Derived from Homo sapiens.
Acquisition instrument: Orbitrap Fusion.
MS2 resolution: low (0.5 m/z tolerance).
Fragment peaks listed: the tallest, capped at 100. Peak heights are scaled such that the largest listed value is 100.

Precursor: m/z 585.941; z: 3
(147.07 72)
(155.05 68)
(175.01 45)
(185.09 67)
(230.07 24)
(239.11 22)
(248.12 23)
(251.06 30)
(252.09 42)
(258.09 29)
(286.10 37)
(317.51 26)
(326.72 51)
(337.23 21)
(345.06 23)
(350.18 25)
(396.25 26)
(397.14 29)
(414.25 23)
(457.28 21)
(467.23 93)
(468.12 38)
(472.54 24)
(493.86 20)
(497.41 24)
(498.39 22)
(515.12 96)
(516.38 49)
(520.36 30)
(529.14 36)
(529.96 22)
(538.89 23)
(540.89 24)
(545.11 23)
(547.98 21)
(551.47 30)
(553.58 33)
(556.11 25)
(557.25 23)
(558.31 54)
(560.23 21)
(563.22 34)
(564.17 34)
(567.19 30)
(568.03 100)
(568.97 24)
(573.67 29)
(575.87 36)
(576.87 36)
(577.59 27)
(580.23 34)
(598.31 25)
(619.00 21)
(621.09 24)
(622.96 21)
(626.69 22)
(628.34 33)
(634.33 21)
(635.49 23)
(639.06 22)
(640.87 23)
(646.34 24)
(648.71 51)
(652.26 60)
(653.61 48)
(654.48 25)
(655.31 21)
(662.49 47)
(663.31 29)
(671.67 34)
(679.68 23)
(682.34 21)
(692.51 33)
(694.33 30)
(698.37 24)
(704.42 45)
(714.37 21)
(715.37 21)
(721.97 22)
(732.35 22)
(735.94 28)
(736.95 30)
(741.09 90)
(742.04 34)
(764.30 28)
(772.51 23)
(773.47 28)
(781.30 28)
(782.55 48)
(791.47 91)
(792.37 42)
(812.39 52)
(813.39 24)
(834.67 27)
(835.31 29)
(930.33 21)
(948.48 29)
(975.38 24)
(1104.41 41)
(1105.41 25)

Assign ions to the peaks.
- y1 +K[Label:13C(6)15N(2)], 155.05
- y2 +M, 286.10
- y3 +Q, 414.25
- y4 +T, 515.12
- y5 +H, 652.26
- y5(2+), 326.72
- y6 +E, 781.30
- y12(2+), 741.09
- y13(2+) +T, 791.47
- y14(2+) +S, 835.31
- b2 +SS, 175.01
- b5 +TSR[Label:13C(6)15N(4)], 529.14
- b8 +PDA, 812.39
- b9 +Y, 975.38
- b10 +E, 1104.41
- b12(2+) +HT, 671.67
- b13(2+) +Q, 735.94
- y3-NH3, 397.14
- y6-NH3, 764.30
- b4-H2O, 345.06
- a2, 147.07
- b3-H2O or y4(2+), 258.09
- p-H2O(3+), 580.23
- b8 13C, 813.39
- b10 13C, 1105.41

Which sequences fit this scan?
1. SSTSR[Label:13C(6)15N(4)]PDAYEHTQMK[Label:13C(6)15N(2)] [0.99]

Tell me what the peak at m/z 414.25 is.
At m/z 414.25 the ion is y3, which denotes the last 3 residues (QMK), charge 1+.

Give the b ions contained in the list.
b2, b5, b8, b9, b10, b12 and b13.

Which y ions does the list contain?
y1, y2, y3, y4, y5, y6, y12, y13 and y14.